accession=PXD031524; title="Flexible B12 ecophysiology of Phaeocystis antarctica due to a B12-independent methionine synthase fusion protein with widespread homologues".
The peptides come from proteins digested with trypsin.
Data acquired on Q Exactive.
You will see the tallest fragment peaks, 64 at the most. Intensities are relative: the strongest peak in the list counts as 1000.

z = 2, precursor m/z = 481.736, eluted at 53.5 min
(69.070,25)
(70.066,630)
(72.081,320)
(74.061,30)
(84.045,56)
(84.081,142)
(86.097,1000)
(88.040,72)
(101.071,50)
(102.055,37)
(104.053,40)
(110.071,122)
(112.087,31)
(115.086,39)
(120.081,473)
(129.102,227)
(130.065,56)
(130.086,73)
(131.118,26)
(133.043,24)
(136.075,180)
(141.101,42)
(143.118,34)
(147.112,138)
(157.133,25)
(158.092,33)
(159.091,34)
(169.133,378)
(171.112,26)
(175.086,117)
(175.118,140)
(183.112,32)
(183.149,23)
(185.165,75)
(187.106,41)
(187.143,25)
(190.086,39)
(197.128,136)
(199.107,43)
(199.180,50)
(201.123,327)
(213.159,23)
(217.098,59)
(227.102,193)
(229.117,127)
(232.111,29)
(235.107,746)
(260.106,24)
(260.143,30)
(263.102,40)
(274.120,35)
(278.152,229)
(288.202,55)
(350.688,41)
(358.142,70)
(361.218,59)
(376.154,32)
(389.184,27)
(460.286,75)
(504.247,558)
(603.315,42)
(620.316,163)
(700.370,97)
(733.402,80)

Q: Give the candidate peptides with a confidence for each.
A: {"DFPVPEMK": "99%"}

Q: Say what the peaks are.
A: imm P 70.066; imm V 72.081; imm E-H2O 84.045; imm K-NH3 84.081; a1+ 88.040; imm E 102.055; imm M 104.053; imm F 120.081; y1-H2O+ 129.102; y1-NH3+ 130.086; y1+ 147.112; int PV-CO 169.133; int PV 197.128; int PE-CO 199.107; int PE 227.102; a2+ 235.107; y2-H2O+ 260.143; b2+ 263.102; y2+ 278.152; y6++ 350.688; int PEM 358.142; y3-H2O+ 389.184; y4+ 504.247; y5+ 603.315; y6+ 700.370
Likely interfering peptide: DLLC[Carbamidomethyl]VVSR/2 at m/z 481.26, with y1+ 175.118; b2+ 229.117; y3+ 361.218; y4+ 460.286; y5+ 620.316; y6+ 733.402